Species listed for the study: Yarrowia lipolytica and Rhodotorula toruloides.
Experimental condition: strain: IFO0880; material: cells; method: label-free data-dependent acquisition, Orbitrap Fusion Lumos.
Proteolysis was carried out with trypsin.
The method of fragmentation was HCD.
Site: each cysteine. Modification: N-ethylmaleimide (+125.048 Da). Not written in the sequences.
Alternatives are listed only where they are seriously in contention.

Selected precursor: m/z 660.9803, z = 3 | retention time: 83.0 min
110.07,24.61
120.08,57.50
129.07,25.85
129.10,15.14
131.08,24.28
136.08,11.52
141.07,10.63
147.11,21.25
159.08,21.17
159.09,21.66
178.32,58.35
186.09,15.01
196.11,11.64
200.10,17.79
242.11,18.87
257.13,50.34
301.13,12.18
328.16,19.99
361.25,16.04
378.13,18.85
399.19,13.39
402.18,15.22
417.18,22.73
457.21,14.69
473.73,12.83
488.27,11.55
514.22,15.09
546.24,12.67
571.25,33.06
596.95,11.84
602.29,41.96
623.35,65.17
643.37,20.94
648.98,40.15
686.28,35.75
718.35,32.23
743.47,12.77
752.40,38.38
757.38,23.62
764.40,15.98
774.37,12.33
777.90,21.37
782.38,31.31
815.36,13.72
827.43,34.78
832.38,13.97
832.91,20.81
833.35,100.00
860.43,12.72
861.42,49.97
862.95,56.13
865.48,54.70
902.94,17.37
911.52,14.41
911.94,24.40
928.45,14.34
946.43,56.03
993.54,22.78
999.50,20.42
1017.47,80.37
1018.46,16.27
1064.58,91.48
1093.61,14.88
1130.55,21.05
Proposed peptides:
#1 GTTGTQASFLALFDGDHDK, almost certain
Modifications: none | Molecular formula: C86H129N23O31 | Error: -1.7 ppm | Explained intensity: 44% | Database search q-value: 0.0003 | Order not shown by the fragments: G1-T2, A7-F9, H17-D18
Peak annotations:
110.07,24.61 imm(H)
120.08,57.50 imm(F)
129.07,25.85 ?
129.10,15.14 y1-H2O
131.08,24.28 a2
136.08,11.52 ?
141.07,10.63 b2-H2O
147.11,21.25 y1
159.08,21.17 b2
159.09,21.66 ?
178.32,58.35 ?
186.09,15.01 ?
196.11,11.64 ?
200.10,17.79 y3++
242.11,18.87 b3-H2O
257.13,50.34 ?
301.13,12.18 ?
328.16,19.99 ?
361.25,16.04 ?
378.13,18.85 ?
399.19,13.39 y3
402.18,15.22 ?
417.18,22.73 y7++
457.21,14.69 ?
473.73,12.83 ?
488.27,11.55 ?
514.22,15.09 y4
546.24,12.67 b6
571.25,33.06 y5
596.95,11.84 ?
602.29,41.96 ?
623.35,65.17 ?
643.37,20.94 ?
648.98,40.15 ?
686.28,35.75 y6
718.35,32.23 y13++
743.47,12.77 ?
752.40,38.38 ?
757.38,23.62 ?
764.40,15.98 ?
774.37,12.33 ?
777.90,21.37 ?
782.38,31.31 y14++
815.36,13.72 ?
827.43,34.78 ?
832.38,13.97 ?
832.91,20.81 y15++
833.35,100.00 y7
860.43,12.72 ?
861.42,49.97 y16++
862.95,56.13 ?
865.48,54.70 ?
902.94,17.37 y17-H2O++
911.52,14.41 ?
911.94,24.40 y17++
928.45,14.34 ?
946.43,56.03 y8
993.54,22.78 ?
999.50,20.42 ?
1017.47,80.37 y9
1018.46,16.27 ?
1064.58,91.48 ?
1093.61,14.88 ?
1130.55,21.05 y10